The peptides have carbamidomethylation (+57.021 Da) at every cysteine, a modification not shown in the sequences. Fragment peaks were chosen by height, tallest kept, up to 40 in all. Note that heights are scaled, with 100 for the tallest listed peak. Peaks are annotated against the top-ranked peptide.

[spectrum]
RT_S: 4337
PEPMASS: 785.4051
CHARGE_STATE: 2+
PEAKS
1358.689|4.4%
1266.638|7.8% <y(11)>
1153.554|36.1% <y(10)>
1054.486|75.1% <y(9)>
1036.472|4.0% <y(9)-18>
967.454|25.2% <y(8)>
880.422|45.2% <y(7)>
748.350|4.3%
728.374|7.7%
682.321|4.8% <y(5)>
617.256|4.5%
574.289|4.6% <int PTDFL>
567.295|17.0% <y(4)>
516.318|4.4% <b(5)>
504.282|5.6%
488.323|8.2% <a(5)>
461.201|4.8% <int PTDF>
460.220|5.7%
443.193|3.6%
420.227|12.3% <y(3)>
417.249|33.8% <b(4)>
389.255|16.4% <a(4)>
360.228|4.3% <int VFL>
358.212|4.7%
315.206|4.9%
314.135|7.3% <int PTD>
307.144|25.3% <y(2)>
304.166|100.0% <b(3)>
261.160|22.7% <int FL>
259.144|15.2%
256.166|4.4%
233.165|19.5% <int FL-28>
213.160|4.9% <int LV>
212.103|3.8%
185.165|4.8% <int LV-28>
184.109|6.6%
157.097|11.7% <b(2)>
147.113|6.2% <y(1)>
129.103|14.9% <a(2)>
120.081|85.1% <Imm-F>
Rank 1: GVFLVSSPTDFLCK
Confidence: very strong
Runners-up: nothing close
Modifications: only the fixed ones
Elemental formula: C72H112N16O21S
Precursor mass error: +3.0 ppm
Explained intensity: 89%
Backbone bonds with an ion: 11 of 13
Source protein: Uncharacterized protein LOC116295464 (LOC116295464, A0A6P8HUT7)
Protein positions: 25-38

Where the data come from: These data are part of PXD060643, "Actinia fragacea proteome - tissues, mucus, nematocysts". This one is from Actinia fragacea. Conditions of this sample: extract: SDT buffer protein extract, trypsin digest. The proteins had been digested by trypsin. These are HCD spectra acquired on Q Exactive HF.